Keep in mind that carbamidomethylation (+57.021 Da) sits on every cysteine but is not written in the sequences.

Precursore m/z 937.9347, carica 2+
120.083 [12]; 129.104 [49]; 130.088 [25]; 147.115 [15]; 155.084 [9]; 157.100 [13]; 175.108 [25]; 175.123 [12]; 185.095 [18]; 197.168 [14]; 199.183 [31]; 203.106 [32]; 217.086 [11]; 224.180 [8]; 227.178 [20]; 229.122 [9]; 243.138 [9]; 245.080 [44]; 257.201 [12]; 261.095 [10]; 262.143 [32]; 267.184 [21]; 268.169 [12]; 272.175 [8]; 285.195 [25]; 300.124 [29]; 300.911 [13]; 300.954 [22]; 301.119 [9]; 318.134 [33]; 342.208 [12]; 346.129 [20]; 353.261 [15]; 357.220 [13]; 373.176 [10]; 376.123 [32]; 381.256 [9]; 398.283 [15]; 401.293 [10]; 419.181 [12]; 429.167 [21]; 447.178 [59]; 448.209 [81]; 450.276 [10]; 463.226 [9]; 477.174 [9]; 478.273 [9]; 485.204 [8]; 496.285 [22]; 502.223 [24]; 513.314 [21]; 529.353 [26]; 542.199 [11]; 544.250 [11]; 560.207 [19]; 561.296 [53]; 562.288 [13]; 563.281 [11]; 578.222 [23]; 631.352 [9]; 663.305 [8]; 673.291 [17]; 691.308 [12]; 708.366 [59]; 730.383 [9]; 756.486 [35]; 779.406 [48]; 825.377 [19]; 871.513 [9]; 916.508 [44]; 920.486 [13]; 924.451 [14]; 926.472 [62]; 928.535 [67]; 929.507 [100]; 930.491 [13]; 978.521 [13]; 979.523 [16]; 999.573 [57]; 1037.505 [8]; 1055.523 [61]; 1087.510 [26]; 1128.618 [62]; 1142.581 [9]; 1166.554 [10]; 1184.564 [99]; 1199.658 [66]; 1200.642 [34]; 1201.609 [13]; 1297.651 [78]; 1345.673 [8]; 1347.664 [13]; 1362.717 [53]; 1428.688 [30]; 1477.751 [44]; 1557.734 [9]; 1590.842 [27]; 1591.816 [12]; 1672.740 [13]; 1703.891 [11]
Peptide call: TTDEMLEEFAFLGEDK
Estimated confidence: very high
Theoretical neutral mass: 1873.8292 Da | Precursor error: +13.7 ppm | Explained intensity: 47% | Bonds covered: 13 of 15 | Source protein: DNA polymerase III PolC-type (polC, A0A1D2JQL0) | Protein positions: 775-790 | Taxon: Brochothrix thermosphacta | Precursor neutral mass: 1873.855 Da | Order not fixed by the main ion series: G13-E14
Fragment ions: immonium F at 120.083, y1-H2O at 129.104, y1-NH3 at 130.088, y1 at 147.115, a2 at 175.108, b2-H2O at 185.095, b2 at 203.106, int TD at 217.086, int LE at 243.138, int DE at 245.080, int EM at 261.095, y2 at 262.143, b3-H2O at 300.124, b3 at 318.134, int TDE at 346.129, y3-H2O at 373.176, int DEM at 376.123, a4 at 419.181, b4-H2O at 429.167, b4 at 447.178, y4 at 448.209, int TDEM at 477.174, b5-H2O at 560.207, y5 at 561.296, b5 at 578.222, b6-H2O at 673.291, b6 at 691.308, y6 at 708.366, y7 at 779.406, y8 at 926.472, y9-H2O at 1037.505, y9 at 1055.523, y10-H2O at 1166.554, y10 at 1184.564, y11 at 1297.651, y12 at 1428.688, y13 at 1557.734

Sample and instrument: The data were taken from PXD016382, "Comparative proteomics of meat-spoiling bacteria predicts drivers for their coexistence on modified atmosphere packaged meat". Cleaved with trypsin. The instrument was Q Exactive HF-X, and the fragmentation method was HCD.